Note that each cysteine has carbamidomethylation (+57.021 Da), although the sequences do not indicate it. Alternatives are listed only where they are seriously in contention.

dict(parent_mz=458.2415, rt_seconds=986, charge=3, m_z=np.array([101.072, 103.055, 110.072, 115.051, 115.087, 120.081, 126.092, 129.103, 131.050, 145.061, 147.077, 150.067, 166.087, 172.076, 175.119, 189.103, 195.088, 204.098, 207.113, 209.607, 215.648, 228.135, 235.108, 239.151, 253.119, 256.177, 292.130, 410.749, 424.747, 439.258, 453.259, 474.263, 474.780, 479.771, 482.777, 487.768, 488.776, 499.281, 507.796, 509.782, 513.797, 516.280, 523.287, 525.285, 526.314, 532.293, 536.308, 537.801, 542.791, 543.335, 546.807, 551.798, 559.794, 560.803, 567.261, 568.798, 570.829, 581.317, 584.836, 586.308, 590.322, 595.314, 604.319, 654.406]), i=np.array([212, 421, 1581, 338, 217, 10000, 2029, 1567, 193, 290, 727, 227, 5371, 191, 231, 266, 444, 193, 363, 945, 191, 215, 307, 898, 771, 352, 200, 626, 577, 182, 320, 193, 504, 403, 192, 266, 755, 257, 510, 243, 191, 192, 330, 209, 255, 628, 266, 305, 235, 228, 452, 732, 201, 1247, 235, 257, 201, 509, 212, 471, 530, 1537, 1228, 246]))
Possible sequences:
#1 VRVGNKGHGASGSF (high, 99%)
Theoretical neutral mass: 1371.7007 Da; Matched intensity: 64%; Bond coverage: 9 of 13; Cleavage: one end was not made by the enzyme; Order taken from the database: V1-R2, V3-N5, G7-H8
Peak assignments: [(110.07, "imm H"), (120.08, "imm F"), (145.06, "internal SG"), (166.09, "y1+"), (195.09, "internal GH"), (235.11, "y2-H2O+"), (239.15, "b2-NH3+"), (253.12, "y2+"), (256.18, "b2+"), (292.13, "y3-H2O+"), (424.75, "b8++"), (453.26, "b9++"), (479.77, "b10-H2O++"), (488.78, "b10++"), (523.29, "b11-H2O++"), (526.31, "b5+"), (532.29, "b11++"), (551.80, "b12-H2O++"), (560.80, "b12++"), (595.31, "b13-H2O++"), (604.32, "b13++"), (654.41, "b6+")]

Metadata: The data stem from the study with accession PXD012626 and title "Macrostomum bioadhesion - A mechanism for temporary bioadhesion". The sample was taken from Macrostomum lignano. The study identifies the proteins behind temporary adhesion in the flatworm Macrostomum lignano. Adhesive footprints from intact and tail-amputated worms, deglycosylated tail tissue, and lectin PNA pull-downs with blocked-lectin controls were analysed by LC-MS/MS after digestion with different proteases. Experimental condition: strain: DV1; material: tail tissue; extract: deglycosylated. Proteins were digested with Lys-N. Instrument and fragmentation method: Q Exactive, HCD.